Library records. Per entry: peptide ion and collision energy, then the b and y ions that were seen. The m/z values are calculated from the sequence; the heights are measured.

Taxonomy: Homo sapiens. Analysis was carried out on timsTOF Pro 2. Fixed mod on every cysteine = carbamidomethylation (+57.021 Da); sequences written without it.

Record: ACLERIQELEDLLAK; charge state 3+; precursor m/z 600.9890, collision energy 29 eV
444.318 90 y4
557.290 78 b9^2
559.345 30 y5
630.303 39 b5
688.388 36 y6
728.904 48 y12^2
743.387 14 b6
785.446 100 y13^2
801.472 41 y7
930.514 16 y8
1058.573 41 y9
1113.572 16 b9

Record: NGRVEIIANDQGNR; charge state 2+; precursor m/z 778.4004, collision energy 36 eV
328.173 16 b3
346.183 60 y3
474.242 100 y4
556.284 14 b5
669.368 27 b6
774.349 18 y7
782.452 8 b7
1000.517 29 y9
1082.559 20 b10
1129.560 15 y10
1228.628 17 y11

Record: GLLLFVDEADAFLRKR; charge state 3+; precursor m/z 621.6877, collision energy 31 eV
171.113 92 b2
284.197 25 b3
395.756 31 y6^2
453.269 70 y7^2
488.788 40 y8^2
544.349 52 b5
553.309 14 y9^2
610.823 48 y10^2
660.357 34 y11^2
719.468 31 y5
733.891 100 y12^2
790.433 32 y13^2
790.505 36 y6
846.975 56 y14^2
1220.638 11 y10

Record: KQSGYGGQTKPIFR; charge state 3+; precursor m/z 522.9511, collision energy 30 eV
257.161 20 b2
266.666 7 y4^2
344.193 28 b3
401.214 58 b4
435.271 20 y3
473.777 47 y8^2
502.288 42 y9^2
532.324 100 y4
564.278 8 b5
583.819 26 y10^2
612.330 56 y11^2
621.299 15 b6
655.846 48 y12^2
660.419 33 y5
678.321 24 b7
761.467 44 y6
806.379 17 b8
889.525 20 y7
946.547 27 y8
1003.568 48 y9
1166.632 15 y10

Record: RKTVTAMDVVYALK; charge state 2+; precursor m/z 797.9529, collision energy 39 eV
260.197 100 y2
331.234 56 y3
485.319 58 b4
494.297 25 y4
586.367 14 b5
593.366 12 y5
657.404 55 b6
692.434 25 y6
807.461 24 y7
903.472 68 b8
938.502 78 y8
1002.540 59 b9
1101.609 28 b10
1264.672 68 b11
1335.709 41 b12
1448.793 54 b13

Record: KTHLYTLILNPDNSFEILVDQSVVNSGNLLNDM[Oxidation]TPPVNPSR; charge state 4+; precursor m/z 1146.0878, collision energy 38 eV
335.188 32 y6^2
359.204 59 y3
383.714 65 y7^2
473.247 42 y4
507.755 53 y9^2
542.332 15 b9^2
565.269 28 y10^2
599.353 29 b10^2
622.290 68 y11^2
678.832 37 y12^2
766.421 99 y7
921.444 15 y17^2
970.572 33 b8
970.978 84 y18^2
1014.504 30 y9
1057.070 16 b18^2
1106.604 100 b19^2
1129.531 47 y10
1197.699 51 b10
1228.147 25 b21^2
1235.106 52 y23^2
1243.574 53 y11
1271.663 32 b22^2
1356.658 29 y12
1370.731 71 b24^2
1471.269 49 b26^2
1486.245 32 y27^2
1613.343 65 b29^2